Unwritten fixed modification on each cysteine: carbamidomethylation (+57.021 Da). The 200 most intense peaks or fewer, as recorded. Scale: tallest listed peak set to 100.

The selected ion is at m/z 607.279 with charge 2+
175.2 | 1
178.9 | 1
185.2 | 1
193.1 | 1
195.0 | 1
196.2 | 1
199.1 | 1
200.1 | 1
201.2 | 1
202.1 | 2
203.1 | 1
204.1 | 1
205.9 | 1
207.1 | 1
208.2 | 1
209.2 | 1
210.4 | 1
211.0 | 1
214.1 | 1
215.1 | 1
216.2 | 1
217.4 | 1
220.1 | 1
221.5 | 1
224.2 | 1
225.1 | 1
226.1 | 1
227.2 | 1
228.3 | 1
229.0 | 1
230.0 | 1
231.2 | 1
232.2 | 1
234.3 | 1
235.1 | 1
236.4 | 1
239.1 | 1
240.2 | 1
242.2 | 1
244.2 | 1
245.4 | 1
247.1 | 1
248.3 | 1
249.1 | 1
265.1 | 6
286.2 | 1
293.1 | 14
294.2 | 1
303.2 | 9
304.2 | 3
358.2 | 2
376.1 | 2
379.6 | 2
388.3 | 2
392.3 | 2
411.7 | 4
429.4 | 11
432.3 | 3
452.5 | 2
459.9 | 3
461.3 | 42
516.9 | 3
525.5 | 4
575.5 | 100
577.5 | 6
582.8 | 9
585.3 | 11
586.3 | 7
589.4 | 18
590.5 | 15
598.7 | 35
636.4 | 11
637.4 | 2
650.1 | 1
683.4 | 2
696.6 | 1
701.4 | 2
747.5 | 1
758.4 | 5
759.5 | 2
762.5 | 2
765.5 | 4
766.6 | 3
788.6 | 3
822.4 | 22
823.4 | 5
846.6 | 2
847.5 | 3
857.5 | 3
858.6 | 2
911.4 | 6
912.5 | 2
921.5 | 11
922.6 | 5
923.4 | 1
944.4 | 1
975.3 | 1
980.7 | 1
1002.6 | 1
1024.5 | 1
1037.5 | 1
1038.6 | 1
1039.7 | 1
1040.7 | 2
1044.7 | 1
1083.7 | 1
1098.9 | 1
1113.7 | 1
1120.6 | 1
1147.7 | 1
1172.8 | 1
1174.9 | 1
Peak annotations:
- 461.3: y8++
- 598.7: precursor-H2O++
- 822.4: y7
- 293.1: b2
- 636.4: y5
- 921.5: y8
- 303.2: y2
- 265.1: a2
- 911.4: b8
- 922.6: y8 M+1
- 823.4: y7 M+1
- 411.7: y7++
- 765.5: y6
- 432.3: y3
- 912.5: b8 M+1
- 637.4: y5 M+1
- 392.3: b3
Top candidate: YEVGEGM(ox)EKR (prob. 0.99)
PTMs: oxidation on M7; Bonds covered: 6 of 9; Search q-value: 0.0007; Protein match: Elongation factor Ts (tsf, A6QGF7); Location: 271-280; Neutral mass: 1212.543 Da; Order not shown by the fragments: Y1-E2, G6-M7, K9-R10

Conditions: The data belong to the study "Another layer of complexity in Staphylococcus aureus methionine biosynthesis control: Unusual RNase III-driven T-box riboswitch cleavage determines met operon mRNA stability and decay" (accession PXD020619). The sample analysed here came from Staphylococcus aureus subsp. aureus str. Newman. Sample details: strain: Newman; material: cells; medium: chemically defined medium without methionine; treatment: methionine addition after methionine deprivation; dose: 10 mM methionine. The peptides result from digestion with trypsin. MS2 resolution: low (0.5 m/z tolerance).